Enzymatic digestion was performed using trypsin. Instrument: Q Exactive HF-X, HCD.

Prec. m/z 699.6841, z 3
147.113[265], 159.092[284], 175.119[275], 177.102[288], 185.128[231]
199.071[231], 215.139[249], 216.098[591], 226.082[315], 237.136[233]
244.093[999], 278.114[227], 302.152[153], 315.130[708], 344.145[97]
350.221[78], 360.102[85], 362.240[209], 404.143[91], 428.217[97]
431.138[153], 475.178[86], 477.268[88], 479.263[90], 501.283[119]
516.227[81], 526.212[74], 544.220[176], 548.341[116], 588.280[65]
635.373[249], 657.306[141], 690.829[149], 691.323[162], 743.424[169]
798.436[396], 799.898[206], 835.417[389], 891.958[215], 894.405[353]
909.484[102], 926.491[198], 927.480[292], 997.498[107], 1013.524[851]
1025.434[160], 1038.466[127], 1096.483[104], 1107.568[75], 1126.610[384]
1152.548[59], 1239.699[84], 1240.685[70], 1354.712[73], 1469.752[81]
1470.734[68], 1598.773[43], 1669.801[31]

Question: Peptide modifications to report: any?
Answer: Nope.

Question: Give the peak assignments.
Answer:
- 147.113: y1+
- 185.128: internal AL
- 216.098: a2+
- 226.082: b2-H2O+
- 244.093: b2+
- 315.130: b3+
- 344.145: internal DDL
- 360.102: internal EDD
- 362.240: y3+
- 428.217: b4+
- 431.138: internal AEDD
- 548.341: y5+
- 635.373: y6+
- 798.436: y7+
- 799.898: y14++
- 835.417: y15++
- 891.958: y16++
- 926.491: y8+
- 927.480: y17++
- 1013.524: y9+
- 1126.610: y10+
- 1239.699: y11+
- 1354.712: y12+
- 1469.752: y13+

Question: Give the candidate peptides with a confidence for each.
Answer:
1) NEALAEDDLLSQYSSVSKK 0.99